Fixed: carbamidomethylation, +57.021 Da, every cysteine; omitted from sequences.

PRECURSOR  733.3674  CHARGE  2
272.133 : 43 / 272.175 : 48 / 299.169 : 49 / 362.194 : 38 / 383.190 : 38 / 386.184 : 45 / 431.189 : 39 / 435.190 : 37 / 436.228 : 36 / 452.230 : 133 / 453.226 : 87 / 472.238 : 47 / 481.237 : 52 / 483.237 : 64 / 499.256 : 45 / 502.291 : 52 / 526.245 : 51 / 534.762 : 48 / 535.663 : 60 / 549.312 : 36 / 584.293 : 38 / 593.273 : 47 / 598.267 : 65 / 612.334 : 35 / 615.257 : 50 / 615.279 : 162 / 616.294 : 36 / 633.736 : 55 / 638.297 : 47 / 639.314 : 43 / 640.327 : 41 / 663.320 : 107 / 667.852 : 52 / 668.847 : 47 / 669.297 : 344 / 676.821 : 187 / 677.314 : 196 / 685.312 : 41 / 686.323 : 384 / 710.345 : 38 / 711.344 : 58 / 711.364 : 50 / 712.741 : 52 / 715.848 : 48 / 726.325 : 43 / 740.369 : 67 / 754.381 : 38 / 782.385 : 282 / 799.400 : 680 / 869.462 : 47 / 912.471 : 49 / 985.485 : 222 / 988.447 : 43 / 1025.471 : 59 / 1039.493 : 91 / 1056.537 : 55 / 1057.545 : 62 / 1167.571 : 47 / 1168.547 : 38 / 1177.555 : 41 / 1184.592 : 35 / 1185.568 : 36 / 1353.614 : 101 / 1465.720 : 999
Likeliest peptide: IGE[Dehydrated]QAWIAYYNR
Certainty: 85%
Explained intensity: 63%
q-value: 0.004
Organism: Flavobacterium johnsoniae
Peak annotations: {"y_2-NH3": 272.133, "y_3-NH3": 435.190, "y_3": 452.230, "b_5": 481.237, "y_9-NH3++": 584.293, "y_4-NH3": 598.267, "y_4": 615.279, "y_10-H2O++": 639.314, "y_5-NH3": 669.297, "y_11++": 676.821, "y_5": 686.323, "y_6-NH3": 782.385, "y_6": 799.400, "y_7": 985.485, "y_8-NH3": 1039.493, "y_8": 1056.537, "y_8 isotope": 1057.545, "y_9-NH3": 1167.571, "b_10": 1177.555, "y_9": 1184.592, "precursor": 1465.720}

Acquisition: Sample from Flavobacterium johnsoniae. Recorded for this sample: medium: CYE medium. Digestion of the proteins employed trypsin. Recorded on timsTOF Pro.